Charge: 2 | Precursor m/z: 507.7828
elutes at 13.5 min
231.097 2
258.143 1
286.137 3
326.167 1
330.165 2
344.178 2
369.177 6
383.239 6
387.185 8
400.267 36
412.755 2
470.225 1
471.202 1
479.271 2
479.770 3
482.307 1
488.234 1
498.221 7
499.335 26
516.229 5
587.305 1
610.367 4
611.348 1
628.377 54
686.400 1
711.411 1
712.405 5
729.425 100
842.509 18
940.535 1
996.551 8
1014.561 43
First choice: GDITEVPKR - firm
Theoretical neutral mass: 1013.5506 Da; Mass error: +0.5 ppm; Intensity explained: 94%; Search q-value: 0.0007; Source protein: RagB/SusD domain protein (Fjoh_0404, A5FMX2); Location: 444-452; Taxon: Flavobacterium johnsoniae
Labelled peaks: 400.27 y3, 499.34 y4, 628.38 y5, 729.43 y6, 842.51 y7, 479.27 y8++, 286.14 b3, 387.19 b4, 516.23 b5, 383.24 y3-NH3, 482.31 y4-NH3, 610.37 y5-H2O, 611.35 y5-NH3, 711.41 y6-H2O, 712.41 y6-NH3, 412.76 y7-H2O++, 369.18 b4-H2O, 498.22 b5-H2O, 258.14 a3, 488.23 a5, 1014.56 parent, 231.10 int. TE, 330.17 int. DIT

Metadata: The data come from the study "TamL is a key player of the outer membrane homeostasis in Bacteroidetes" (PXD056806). The sample was taken from Flavobacterium johnsoniae. Recorded for this sample: medium: CYE medium. The digesting enzyme was trypsin. Note that the instrument was timsTOF Pro.